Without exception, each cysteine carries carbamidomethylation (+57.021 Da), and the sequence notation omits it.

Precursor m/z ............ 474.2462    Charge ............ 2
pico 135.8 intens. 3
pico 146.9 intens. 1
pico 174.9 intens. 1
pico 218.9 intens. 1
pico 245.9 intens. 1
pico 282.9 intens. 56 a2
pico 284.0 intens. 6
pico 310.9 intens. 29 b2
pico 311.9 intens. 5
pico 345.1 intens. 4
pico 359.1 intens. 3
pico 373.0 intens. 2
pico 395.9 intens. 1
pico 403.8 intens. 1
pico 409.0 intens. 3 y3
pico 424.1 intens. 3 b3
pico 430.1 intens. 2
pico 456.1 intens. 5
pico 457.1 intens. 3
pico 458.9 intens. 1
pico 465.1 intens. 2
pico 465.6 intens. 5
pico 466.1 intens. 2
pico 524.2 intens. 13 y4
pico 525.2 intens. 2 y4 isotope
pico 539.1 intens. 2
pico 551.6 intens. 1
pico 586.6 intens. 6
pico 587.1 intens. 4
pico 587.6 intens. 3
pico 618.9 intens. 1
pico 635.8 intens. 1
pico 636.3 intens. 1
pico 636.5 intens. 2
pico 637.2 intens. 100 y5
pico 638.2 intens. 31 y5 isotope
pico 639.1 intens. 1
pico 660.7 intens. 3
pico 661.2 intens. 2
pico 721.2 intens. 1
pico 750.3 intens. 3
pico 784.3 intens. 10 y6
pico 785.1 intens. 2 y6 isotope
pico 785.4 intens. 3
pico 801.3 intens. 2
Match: YFLDYVK, near certain, 99%
Molecular formula: C48H66N8O12; Bond coverage: 4 of 6; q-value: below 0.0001; Observed mass: 946.478 Da; Order not shown by the fragments: Y5-K7

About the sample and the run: organism=Rhizobium cf. leguminosarum. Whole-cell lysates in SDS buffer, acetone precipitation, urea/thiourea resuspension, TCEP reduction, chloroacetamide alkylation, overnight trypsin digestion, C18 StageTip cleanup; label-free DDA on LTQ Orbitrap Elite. Sample details: material: whole cell lysate; treatment: sulfoquinovose. Digestion protease: trypsin. Acquisition details: instrument LTQ Orbitrap Elite, fragmentation CID. The fragment scans are low resolution (about ±0.5 m/z).